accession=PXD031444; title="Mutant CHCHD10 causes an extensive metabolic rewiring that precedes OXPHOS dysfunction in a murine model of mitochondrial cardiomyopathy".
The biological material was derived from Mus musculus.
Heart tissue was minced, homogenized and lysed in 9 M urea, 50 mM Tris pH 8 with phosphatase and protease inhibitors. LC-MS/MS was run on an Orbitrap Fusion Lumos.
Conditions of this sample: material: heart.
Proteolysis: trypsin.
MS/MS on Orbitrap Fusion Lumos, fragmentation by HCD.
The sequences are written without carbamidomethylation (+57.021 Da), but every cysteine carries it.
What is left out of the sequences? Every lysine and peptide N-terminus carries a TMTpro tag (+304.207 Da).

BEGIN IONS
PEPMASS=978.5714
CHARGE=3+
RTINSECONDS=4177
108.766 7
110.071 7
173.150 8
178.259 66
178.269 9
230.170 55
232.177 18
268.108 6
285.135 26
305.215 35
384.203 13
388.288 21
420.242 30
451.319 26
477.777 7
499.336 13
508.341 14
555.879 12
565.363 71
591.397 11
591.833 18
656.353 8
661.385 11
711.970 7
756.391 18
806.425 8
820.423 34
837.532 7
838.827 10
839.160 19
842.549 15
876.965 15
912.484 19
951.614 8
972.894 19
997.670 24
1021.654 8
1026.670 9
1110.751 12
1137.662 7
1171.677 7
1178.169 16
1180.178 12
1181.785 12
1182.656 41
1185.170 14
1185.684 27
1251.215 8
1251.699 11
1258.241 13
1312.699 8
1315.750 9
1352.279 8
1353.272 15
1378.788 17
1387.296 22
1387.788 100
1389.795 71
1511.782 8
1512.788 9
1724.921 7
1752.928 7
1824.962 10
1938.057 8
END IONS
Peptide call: DLQHRLDEAEQLALKGGK
Estimated probability: 0.50
Alternatives: DLQHRLDEAEQIALKGGK (confidence 0.50)
Measured neutral mass: 2932.692 Da
Fragment ions, assuming the first:
ion	m/z
y1	451.319
y2	508.341
y3	565.363
y4	997.670
y4 2+	499.336
y5	1110.751
y5 2+	555.879
y6	1181.785
y6 2+	591.397
y8 2+	711.970
y17 3+	838.827
b1	420.242
b3	661.385
b5 2+	477.777
b7	1182.656
b7 2+	591.833
b8 2+	656.353
b10	1511.782
b10 2+	756.391
b11 2+	820.423
b12	1752.928
b12 2+	876.965
b13 2+	912.484
b15 2+	1185.170
a12	1724.921
prec-NH3 3+	972.894
imm H	110.071
tag ion	305.215
y17 3+ isotope	839.160
b10 isotope	1512.788